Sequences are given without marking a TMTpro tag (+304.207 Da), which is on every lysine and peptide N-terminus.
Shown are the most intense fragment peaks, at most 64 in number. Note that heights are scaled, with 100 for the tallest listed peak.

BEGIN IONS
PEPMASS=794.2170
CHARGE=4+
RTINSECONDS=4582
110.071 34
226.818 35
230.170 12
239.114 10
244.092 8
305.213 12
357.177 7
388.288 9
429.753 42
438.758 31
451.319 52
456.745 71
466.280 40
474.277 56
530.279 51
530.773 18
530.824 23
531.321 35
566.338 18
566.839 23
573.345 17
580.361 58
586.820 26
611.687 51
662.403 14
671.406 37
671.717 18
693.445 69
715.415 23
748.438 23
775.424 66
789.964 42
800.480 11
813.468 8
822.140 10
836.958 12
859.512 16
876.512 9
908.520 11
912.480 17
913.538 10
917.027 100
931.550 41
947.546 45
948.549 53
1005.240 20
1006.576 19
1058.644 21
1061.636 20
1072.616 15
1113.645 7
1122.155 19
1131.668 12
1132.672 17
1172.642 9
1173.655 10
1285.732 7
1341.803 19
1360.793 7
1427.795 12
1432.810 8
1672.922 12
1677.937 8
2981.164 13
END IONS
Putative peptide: QNLDHFIIKDPTLVHTLEK
Match confidence: 0.98
Mods: only the fixed ones; Precursor mass error: -1.3 ppm; Backbone bonds with an ion: 12 of 18; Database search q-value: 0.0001; Protein match: 5'-nucleotidase (Bd3551, Q6MHJ1); Neutral mass: 3172.839 Da
Peak labels: 110.071 is imm H, 239.114 is HT internal, 305.213 is whole tag, 451.319 is y1+, 456.745 is b5++, 466.280 is y5++, 530.279 is b6++, 573.345 is b9+++, 580.361 is y2+, 586.820 is b7++, 611.687 is b10+++, 662.403 is y9-H2O++, 671.406 is y9++, 693.445 is y3+, 715.415 is b13+++, 748.438 is b14+++, 775.424 is b4+, 789.964 is precursor-NH3++++, 800.480 is y15+++, 859.512 is b9++, 876.512 is y17+++, 908.520 is b18+++, 912.480 is b5+, 913.538 is y5-H2O+, 917.027 is b10++, 931.550 is y5+, 1072.616 is b13++, 1113.645 is b14-NH3++, 1122.155 is b14++, 1172.642 is b7+, 1173.655 is b7+ 13C, 1341.803 is y9+

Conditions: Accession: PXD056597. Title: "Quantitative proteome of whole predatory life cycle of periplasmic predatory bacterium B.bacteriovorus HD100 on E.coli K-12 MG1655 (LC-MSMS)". Biological source: Bdellovibrio bacteriovorus HD100. Recorded for this sample: strain: HD100 and K-12 MG1655; material: cell pellet; genotype: wild type; medium: Ca/HEPES buffer. Digest: trypsin. What were the spectra measured on? Orbitrap Fusion Lumos.